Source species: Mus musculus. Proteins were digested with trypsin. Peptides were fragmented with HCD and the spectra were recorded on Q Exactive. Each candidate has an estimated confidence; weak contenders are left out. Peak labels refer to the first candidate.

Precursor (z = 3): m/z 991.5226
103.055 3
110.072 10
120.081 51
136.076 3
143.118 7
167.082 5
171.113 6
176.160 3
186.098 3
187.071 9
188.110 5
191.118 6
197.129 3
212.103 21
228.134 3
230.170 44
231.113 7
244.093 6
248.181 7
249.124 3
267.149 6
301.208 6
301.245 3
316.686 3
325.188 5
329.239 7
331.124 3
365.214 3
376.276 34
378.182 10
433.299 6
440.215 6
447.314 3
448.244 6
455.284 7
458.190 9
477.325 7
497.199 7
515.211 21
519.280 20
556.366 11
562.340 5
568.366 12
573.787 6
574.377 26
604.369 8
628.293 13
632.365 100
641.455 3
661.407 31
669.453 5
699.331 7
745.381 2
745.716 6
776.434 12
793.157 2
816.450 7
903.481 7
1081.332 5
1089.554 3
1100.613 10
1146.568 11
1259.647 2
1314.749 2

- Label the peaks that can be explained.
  {"y1+": 376.276, "y2+": 477.325, "y3+": 574.377, "y4+": 661.407, "y5+": 776.434, "y8+": 1100.613, "b1+": 301.208, "b2+": 448.244, "b3+": 519.280, "b4+": 632.365, "b6+": 816.450, "b7+": 903.481, "b9+": 1089.554, "b10+": 1146.568, "b11+": 1259.647, "y3-H2O+": 556.366, "b3-CH4SO+": 455.284, "b4-CH4SO+": 568.366, "a4+": 604.369, "internal-GL-CO": 143.118, "internal-GL": 171.113, "internal-GE": 187.071, "internal-PN": 212.103, "internal-NI": 228.134, "internal-FT-H2O": 231.113, "internal-GEG": 244.093, "internal-FT": 249.124, "internal-PNI": 325.188, "internal-SGEG": 331.124, "internal-PNID": 440.215, "internal-PSSGE": 458.190, "internal-PSSGEG": 515.211, "Imm-F": 120.081, "intact tag": 230.170}

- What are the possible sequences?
  (tmt)-AM(ox)ALPSSGEGLAFFTFPNIDSPTK(tmt) (high)